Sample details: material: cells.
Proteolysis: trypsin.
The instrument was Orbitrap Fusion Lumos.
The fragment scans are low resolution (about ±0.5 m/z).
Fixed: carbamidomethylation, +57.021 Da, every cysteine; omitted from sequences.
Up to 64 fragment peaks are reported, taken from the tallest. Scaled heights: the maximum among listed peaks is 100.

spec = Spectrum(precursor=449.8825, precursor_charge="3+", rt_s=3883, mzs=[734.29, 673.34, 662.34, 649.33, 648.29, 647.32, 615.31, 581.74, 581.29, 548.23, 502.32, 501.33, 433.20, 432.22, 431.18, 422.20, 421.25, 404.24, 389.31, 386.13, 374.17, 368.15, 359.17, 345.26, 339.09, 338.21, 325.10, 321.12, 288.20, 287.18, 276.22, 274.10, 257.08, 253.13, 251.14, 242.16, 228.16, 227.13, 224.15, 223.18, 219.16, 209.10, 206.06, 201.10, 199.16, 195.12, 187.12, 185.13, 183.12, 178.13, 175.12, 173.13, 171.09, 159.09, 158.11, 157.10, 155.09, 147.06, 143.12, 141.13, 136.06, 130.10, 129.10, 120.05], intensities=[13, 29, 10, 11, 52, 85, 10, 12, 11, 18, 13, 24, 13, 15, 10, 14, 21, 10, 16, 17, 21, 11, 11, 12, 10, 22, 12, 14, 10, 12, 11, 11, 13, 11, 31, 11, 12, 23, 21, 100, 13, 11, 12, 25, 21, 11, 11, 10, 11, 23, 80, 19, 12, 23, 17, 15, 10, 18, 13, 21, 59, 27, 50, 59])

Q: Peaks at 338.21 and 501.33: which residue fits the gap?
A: A difference of 163.12 is observed; it matches tyrosine (Y), residue mass 163.06.

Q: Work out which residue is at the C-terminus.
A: The residue is arginine (R).

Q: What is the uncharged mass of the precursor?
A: From (m/z − 1.00728) × 3 we get 1346.626 Da.

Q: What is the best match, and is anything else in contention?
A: GEFREDLYYR (firm)

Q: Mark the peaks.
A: y1 175.12; y2 338.21; y3 501.33; y3^2+ 251.14; y8^2+ 581.29; b2 187.12; b6 734.29; a2 159.09; imm(F) 120.05; imm(Y) 136.06

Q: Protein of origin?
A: Transcriptional regulatory protein QseF (qseF, P0AFU5), residues 287 to 296.

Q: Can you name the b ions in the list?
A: b2 and b6.

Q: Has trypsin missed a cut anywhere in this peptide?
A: 1, located after R4.